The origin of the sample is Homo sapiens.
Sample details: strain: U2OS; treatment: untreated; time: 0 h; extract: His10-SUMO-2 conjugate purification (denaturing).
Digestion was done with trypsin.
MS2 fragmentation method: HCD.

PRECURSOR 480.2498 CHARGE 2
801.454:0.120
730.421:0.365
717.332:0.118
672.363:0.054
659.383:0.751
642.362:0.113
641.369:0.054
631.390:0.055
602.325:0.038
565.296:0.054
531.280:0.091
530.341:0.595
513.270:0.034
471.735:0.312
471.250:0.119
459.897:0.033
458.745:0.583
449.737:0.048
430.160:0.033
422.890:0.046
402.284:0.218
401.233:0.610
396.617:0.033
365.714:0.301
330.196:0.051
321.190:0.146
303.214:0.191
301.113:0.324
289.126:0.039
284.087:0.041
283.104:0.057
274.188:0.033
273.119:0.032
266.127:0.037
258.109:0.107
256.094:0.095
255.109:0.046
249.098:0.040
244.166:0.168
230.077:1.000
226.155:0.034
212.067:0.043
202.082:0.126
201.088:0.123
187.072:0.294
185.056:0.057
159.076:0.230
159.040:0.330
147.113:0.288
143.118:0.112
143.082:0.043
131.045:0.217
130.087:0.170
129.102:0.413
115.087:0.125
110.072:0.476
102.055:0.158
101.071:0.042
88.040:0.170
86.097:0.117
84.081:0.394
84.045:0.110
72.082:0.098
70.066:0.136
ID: [+43.0058]-DAAEQVRK
Certainty: 0.99
Modifications: carbamylation on the N-terminus
Explained intensity: 72%
Taxon: Homo sapiens
Measured neutral mass: 958.485 Da
Residues whose order the peaks leave open: none
Identified fragments: {"imm V": 72.08, "imm E-H2O": 84.05, "imm K-NH3": 84.08, "imm D": 88.04, "imm Q": 101.07, "imm E": 102.06, "int(AA-CO)": 115.09, "y1-H2O": 129.10, "y1-NH3": 130.09, "a1": 131.05, "int(AA)": 143.08, "y1": 147.11, "b1": 159.04, "int(AE)": 201.09, "a2": 202.08, "b2-H2O": 212.07, "b2": 230.08, "int(EQ)": 258.11, "a3": 273.12, "b3-H2O": 283.10, "b3": 301.11, "y2": 303.21, "y5-H2O 2+": 321.19, "y5 2+": 330.20, "y6 2+": 365.71, "y7 2+": 401.23, "y3": 402.28, "b4": 430.16, "p-NH3 2+": 471.74, "y4": 530.34, "y5-H2O": 641.37, "y5-NH3": 642.36, "y5": 659.38, "y6": 730.42, "y7": 801.45}